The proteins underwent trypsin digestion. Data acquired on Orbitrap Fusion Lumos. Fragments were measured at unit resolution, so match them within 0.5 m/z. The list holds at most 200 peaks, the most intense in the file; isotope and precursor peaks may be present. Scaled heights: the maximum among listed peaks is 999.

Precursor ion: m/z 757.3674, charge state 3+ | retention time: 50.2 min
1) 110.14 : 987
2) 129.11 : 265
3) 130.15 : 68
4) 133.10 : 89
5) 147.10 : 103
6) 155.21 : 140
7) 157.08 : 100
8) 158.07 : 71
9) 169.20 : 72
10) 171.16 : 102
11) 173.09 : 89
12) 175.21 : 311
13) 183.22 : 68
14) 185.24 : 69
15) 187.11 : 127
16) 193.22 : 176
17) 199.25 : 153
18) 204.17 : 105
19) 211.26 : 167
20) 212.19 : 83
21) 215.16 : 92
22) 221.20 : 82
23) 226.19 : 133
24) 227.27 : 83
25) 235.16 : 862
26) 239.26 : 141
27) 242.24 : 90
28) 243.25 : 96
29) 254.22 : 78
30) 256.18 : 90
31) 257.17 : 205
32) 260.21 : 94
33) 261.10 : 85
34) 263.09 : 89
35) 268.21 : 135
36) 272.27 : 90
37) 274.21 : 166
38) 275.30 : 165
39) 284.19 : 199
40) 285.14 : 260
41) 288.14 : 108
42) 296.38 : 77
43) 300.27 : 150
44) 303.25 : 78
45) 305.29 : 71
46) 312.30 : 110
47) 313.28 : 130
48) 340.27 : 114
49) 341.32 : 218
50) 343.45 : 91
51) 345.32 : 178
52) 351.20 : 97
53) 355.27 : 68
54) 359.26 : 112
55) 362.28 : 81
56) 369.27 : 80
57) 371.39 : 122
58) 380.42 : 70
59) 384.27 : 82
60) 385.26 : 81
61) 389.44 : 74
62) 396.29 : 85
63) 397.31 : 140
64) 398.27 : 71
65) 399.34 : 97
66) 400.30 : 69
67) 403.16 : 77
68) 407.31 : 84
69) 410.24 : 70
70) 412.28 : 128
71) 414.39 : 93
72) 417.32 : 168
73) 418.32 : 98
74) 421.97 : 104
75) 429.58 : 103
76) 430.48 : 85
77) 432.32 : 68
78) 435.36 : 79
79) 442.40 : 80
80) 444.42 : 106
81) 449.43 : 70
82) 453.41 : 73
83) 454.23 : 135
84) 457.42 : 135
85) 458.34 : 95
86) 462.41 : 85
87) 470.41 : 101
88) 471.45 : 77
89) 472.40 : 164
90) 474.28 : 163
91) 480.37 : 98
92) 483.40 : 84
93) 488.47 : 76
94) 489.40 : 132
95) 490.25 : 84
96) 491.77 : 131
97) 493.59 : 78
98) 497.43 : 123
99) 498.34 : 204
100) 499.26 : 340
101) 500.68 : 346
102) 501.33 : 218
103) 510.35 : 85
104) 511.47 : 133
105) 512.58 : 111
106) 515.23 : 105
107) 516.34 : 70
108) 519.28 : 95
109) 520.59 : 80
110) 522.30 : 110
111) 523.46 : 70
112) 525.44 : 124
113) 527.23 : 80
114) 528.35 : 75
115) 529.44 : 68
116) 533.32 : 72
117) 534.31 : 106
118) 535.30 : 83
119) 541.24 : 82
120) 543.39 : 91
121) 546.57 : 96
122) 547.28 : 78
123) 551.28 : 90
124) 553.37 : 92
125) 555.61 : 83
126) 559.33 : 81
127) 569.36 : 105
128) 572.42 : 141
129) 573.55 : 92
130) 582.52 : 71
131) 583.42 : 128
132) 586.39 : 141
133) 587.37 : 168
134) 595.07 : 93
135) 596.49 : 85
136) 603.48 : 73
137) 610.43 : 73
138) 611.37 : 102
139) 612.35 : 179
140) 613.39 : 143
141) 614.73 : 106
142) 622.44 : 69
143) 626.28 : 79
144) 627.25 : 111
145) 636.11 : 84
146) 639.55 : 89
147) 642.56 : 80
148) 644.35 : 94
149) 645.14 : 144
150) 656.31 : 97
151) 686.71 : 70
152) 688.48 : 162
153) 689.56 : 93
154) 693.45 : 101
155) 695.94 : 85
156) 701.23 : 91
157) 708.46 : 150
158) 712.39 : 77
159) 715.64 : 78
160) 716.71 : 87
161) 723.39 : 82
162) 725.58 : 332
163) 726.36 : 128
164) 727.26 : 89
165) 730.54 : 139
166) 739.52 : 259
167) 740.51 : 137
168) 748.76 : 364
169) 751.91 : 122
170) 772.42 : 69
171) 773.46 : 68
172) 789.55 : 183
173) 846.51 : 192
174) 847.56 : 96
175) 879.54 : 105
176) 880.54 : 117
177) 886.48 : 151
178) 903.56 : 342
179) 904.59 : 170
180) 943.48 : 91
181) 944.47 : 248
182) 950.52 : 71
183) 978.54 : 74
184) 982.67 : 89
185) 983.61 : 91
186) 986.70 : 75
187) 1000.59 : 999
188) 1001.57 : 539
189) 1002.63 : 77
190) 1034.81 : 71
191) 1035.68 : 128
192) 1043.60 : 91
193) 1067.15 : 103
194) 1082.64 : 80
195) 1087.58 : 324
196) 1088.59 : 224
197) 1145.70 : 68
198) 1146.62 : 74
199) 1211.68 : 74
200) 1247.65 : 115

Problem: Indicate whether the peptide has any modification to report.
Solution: Yes, it bears oxidation on M8 and carbamidomethylation on C10.

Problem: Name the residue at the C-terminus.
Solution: Residue: arginine (R).

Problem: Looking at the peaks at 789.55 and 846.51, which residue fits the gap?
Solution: Gap of 56.96 observed, consistent with residue mass 57.02 for glycine (G).

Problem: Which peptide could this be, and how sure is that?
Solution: HPGELKDM[Oxidation]VC[Carbamidomethyl]SPGGTTIEAVR
Certainty: 99%
Alternatives: none

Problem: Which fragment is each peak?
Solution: immonium H at 110.14; y1+ at 175.21; b2+ at 235.16; y2-NH3+ at 257.17; y2+ at 274.21; y3+ at 345.32; y4+ at 474.28; y10++ at 500.68; b5+ at 534.31; y5-H2O+ at 569.36; y5+ at 587.37; y6+ at 688.48; y6+ isotope at 689.56; y7+ at 789.55; y8+ at 846.51; y8+ isotope at 847.56; y9-NH3+ at 886.48; y9+ at 903.56; y9+ isotope at 904.59; y10+ at 1000.59; y10+ isotope at 1001.57; y20++ at 1067.15; y11+ at 1087.58; y11+ isotope at 1088.59; y12+ at 1247.65

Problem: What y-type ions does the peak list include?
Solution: y1, y2, y3, y4, y5, y6, y7, y8, y9, y10, y11, y12 and y20.